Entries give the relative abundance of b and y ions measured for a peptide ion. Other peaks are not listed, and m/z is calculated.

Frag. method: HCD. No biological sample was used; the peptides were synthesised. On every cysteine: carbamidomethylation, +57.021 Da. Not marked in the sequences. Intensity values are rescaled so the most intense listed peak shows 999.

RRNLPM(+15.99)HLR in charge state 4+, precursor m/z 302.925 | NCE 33
[157.108, 172] (b2(2+)),
[175.119, 725] (y1),
[213.135, 208] (y3(2+)),
[214.130, 988] (b3(2+)),
[270.672, 594] (b4(2+)),
[288.203, 999] (y2),
[313.210, 25] (b2),
[319.198, 288] (b5(2+)),
[425.262, 419] (y3),
[427.252, 50] (b3),
[540.336, 32] (b4),
[637.389, 63] (b5)

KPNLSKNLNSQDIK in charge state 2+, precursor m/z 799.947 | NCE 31
[147.113, 252] (y1),
[226.155, 110] (b2),
[260.197, 659] (y2),
[375.224, 154] (y3),
[453.282, 117] (b4),
[590.314, 114] (y5),
[670.352, 999] (b12(2+)),
[687.373, 144] (y12(2+)),
[704.357, 146] (y6),
[726.894, 305] (b13(2+)),
[735.899, 859] (y13(2+)),
[931.484, 380] (y8),
[1059.579, 157] (y9),
[1146.611, 267] (y10),
[1339.696, 352] (b12),
[1373.738, 160] (y12),
[1470.791, 140] (y13)

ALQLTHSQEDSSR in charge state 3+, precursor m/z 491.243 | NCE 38
[175.119, 562] (y1),
[185.128, 282] (b2),
[262.151, 65] (y2),
[313.187, 69] (b3),
[349.183, 565] (y3),
[464.210, 441] (y4),
[473.205, 432] (y8(2+)),
[523.729, 318] (y9(2+)),
[580.271, 136] (y10(2+)),
[593.253, 160] (y5),
[721.311, 225] (y6),
[808.343, 999] (y7),
[945.402, 248] (y8),
[1046.450, 205] (y9)

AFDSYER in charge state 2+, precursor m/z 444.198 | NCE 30
[175.119, 158] (y1),
[219.113, 105] (b2),
[304.162, 41] (y2),
[334.140, 23] (b3),
[408.680, 8] (y6(2+)),
[467.225, 63] (y3),
[554.257, 368] (y4),
[669.284, 999] (y5),
[816.352, 98] (y6)

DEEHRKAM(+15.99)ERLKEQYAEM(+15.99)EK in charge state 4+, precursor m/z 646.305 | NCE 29
[147.113, 904] (y1),
[245.077, 566] (b2),
[276.155, 317] (y2),
[374.119, 176] (b3),
[398.191, 177] (b6(2+)),
[423.191, 225] (y3),
[552.233, 270] (y4),
[556.942, 199] (b13(3+)),
[599.628, 429] (b14(3+)),
[623.271, 641] (y5),
[639.313, 198] (y15(3+)),
[642.811, 999] (y10(2+)),
[653.983, 550] (b15(3+)),
[677.662, 429] (b16(3+)),
[720.676, 591] (b17(3+)),
[737.033, 477] (y17(3+)),
[786.334, 319] (y6),
[812.702, 300] (b19(3+))

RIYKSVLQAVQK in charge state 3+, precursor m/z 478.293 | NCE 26
[147.113, 340] (y1),
[270.192, 73] (b2),
[275.171, 163] (y2),
[281.179, 49] (b4(2+)),
[287.171, 47] (y5(2+)),
[324.695, 168] (b5(2+)),
[343.713, 136] (y6(2+)),
[374.229, 393] (b6(2+)),
[374.240, 393] (y3),
[393.248, 26] (y7(2+)),
[430.771, 131] (b7(2+)),
[433.256, 286] (b3),
[436.764, 30] (y8(2+)),
[445.277, 433] (y4),
[494.801, 161] (b8(2+)),
[530.319, 338] (b9(2+)),
[561.351, 626] (b4),
[573.336, 632] (y5),
[579.853, 427] (b10(2+)),
[643.883, 223] (b11(2+)),
[648.383, 142] (b5),
[686.420, 999] (y6),
[747.451, 221] (b6),
[785.488, 198] (y7),
[860.535, 64] (b7),
[872.520, 165] (y8),
[988.594, 31] (b8),
[1158.699, 39] (b10)

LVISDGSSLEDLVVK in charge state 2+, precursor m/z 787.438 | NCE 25
[147.113, 121] (y1),
[213.160, 999] (b2),
[246.181, 142] (y2),
[326.244, 259] (b3),
[345.250, 66] (y3),
[413.276, 91] (b4),
[458.334, 58] (y4),
[528.303, 88] (b5),
[573.361, 78] (y5),
[581.304, 33] (y11(2+)),
[585.324, 36] (b6),
[624.820, 45] (y12(2+)),
[672.356, 167] (b7),
[681.362, 651] (y13(2+)),
[702.403, 129] (y6),
[759.388, 59] (b8),
[815.487, 112] (y7),
[872.472, 35] (b9),
[902.519, 188] (y8),
[989.551, 140] (y9),
[1001.515, 20] (b10),
[1046.573, 314] (y10),
[1116.542, 38] (b11),
[1161.600, 271] (y11),
[1229.626, 31] (b12),
[1248.632, 757] (y12),
[1328.694, 22] (b13),
[1361.716, 383] (y13)

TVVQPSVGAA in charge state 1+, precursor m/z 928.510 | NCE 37
[161.092, 97] (y2),
[201.123, 999] (b2),
[218.114, 122] (y3),
[300.192, 253] (b3),
[317.182, 147] (y4),
[404.214, 54] (y5),
[428.250, 62] (b4),
[501.267, 447] (y6),
[612.335, 16] (b6)

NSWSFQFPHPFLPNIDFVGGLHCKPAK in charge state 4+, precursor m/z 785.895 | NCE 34
[147.113, 410] (y1),
[202.082, 657] (b2),
[218.150, 122] (y2),
[315.203, 721] (y3),
[370.697, 139] (y6(2+)),
[388.162, 396] (b3),
[427.239, 63] (y7(2+)),
[443.298, 124] (y4),
[455.750, 111] (y8(2+)),
[484.261, 455] (y9(2+)),
[533.795, 220] (y10(2+)),
[603.328, 306] (y5),
[607.329, 283] (y11(2+)),
[716.379, 163] (y19(3+)),
[721.385, 150] (y13(2+)),
[740.387, 368] (y6),
[778.406, 119] (y14(2+)),
[826.932, 500] (y15(2+)),
[840.439, 109] (y22(3+)),
[853.471, 98] (y7),
[883.475, 163] (y16(2+)),
[910.493, 212] (y8),
[918.472, 251] (y24(3+)),
[957.009, 96] (y17(2+)),
[967.514, 999] (y9),
[980.499, 164] (y25(3+)),
[1005.535, 493] (y18(2+)),
[1066.583, 270] (y10),
[1122.591, 208] (y20(2+)),
[1213.651, 195] (y11),
[1328.678, 252] (y12),
[1652.858, 149] (y15)

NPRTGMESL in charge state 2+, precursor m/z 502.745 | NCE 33
[132.102, 999] (y1),
[219.134, 664] (y2),
[368.204, 80] (b3),
[526.273, 208] (b5),
[657.314, 395] (b6),
[786.356, 820] (b7),
[793.387, 76] (y7),
[873.388, 329] (b8),
[890.440, 58] (y8)

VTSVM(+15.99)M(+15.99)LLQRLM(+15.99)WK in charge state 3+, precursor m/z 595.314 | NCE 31
[147.113, 205] (y1),
[201.123, 492] (b2),
[333.192, 146] (y2),
[439.239, 61] (y6(2+)),
[480.228, 76] (y3),
[495.781, 97] (y7(2+)),
[552.323, 68] (y8(2+)),
[593.312, 79] (y4),
[625.841, 123] (y9(2+)),
[699.359, 543] (y10(2+)),
[748.893, 280] (y11(2+)),
[792.409, 999] (y12(2+)),
[842.933, 556] (y13(2+)),
[990.555, 77] (y7)

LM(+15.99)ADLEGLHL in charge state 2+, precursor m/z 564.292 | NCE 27
[132.102, 4] (y1),
[261.127, 560] (b2),
[269.161, 210] (y2),
[332.164, 110] (b3),
[341.200, 2] (y6(2+)),
[382.245, 17] (y3),
[439.266, 154] (y4),
[447.191, 101] (b4),
[498.745, 148] (b9(2+)),
[507.750, 370] (y9(2+)),
[560.275, 35] (b5),
[568.309, 138] (y5),
[681.393, 140] (y6),
[689.317, 26] (b6),
[746.339, 20] (b7),
[796.420, 229] (y7),
[859.423, 25] (b8),
[867.457, 999] (y8),
[996.482, 9] (b9),
[1014.492, 106] (y9)

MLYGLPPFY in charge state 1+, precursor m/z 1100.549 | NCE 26
[245.132, 6] (b2),
[329.150, 7] (y2),
[408.195, 2] (b3),
[426.202, 24] (y3),
[465.217, 28] (b4),
[523.255, 999] (y4),
[578.301, 18] (b5),
[636.339, 9] (y5),
[675.353, 22] (b6),
[693.361, 2] (y6),
[772.406, 3] (b7),
[856.424, 7] (y7),
[919.475, 14] (b8)

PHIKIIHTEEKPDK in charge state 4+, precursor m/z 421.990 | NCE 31
[147.113, 285] (y1),
[180.100, 203] (y3(2+)),
[235.119, 999] (b2),
[262.140, 215] (y2),
[295.195, 96] (b5(2+)),
[308.669, 83] (y5(2+)),
[328.498, 109] (y8(3+)),
[348.203, 155] (b3),
[359.193, 840] (y3),
[420.266, 123] (b7(2+)),
[423.714, 214] (y7(2+)),
[476.298, 113] (b4),
[484.280, 123] (y12(3+)),
[487.287, 176] (y4),
[492.243, 446] (y8(2+)),
[513.616, 96] (b13(3+)),
[529.967, 595] (y13(3+)),
[535.311, 150] (b9(2+)),
[548.785, 196] (y9(2+)),
[589.382, 127] (b5),
[599.833, 176] (b10(2+)),
[605.327, 195] (y10(2+)),
[616.330, 77] (y5),
[669.375, 199] (y11(2+)),
[745.373, 126] (y6),
[846.420, 226] (y7),
[983.479, 86] (y8)